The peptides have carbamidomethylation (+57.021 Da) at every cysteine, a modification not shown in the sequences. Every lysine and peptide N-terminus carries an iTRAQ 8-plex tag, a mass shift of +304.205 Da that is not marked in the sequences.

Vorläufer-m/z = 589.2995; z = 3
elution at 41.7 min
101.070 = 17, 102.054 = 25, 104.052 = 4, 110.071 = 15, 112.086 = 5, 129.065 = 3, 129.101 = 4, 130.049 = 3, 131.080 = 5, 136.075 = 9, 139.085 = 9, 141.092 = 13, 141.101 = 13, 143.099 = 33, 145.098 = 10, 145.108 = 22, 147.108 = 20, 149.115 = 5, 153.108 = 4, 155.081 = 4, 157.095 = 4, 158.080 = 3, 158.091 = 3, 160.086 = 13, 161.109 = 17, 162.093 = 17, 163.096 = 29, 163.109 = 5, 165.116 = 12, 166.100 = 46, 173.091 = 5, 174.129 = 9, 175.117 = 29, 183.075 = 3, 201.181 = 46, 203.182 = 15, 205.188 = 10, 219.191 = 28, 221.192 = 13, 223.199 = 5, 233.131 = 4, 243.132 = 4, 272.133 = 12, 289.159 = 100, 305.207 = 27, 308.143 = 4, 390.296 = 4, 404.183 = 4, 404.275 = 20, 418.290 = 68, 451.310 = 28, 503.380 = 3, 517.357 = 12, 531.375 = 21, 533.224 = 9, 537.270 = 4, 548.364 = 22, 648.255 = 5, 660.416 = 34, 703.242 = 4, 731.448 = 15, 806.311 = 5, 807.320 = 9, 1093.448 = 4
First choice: LLEATQSADEN[Deamidated]NR, 99%
Modified residues: deamidation on N11
Elemental formula: C65[13C]7H120N21[15N]O29
Precursor mass error: -1.7 ppm
Intensity explained: 40%
Bond coverage: 10 of 12
Protein match: Tropomyosin-2 (Tm2, P09491)
Species: Drosophila melanogaster
Order not shown by the fragments: T5-Q6, S7-A8
Matched peaks: 101.070 [imm(Q)], 102.054 [imm(E)], 112.086 [imm(R-NH3)], 158.091 [y1-NH3], 175.117 [y1], 272.133 [y2-NH3], 289.159 [y2], 305.207 [intact tag], 390.296 [a1], 404.183 [y3], 418.290 [b1], 503.380 [a2], 531.375 [b2], 533.224 [y4], 648.255 [y5], 660.416 [b3], 731.448 [b4], 806.311 [y7]

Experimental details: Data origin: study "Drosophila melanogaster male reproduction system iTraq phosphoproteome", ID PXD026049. Organism(s): Drosophila melanogaster. Experimental condition: material: male reproductive system (testis, accessory gland, ejaculatory duct, ejaculatory bulb); extract: TiO2 phosphopeptide enrichment; mixed conditions: Wolbachia wMel-infected and uninfected males, 3 replicates each. The digest was prepared with trypsin. Instrument: Q Exactive HF; fragmentation: HCD.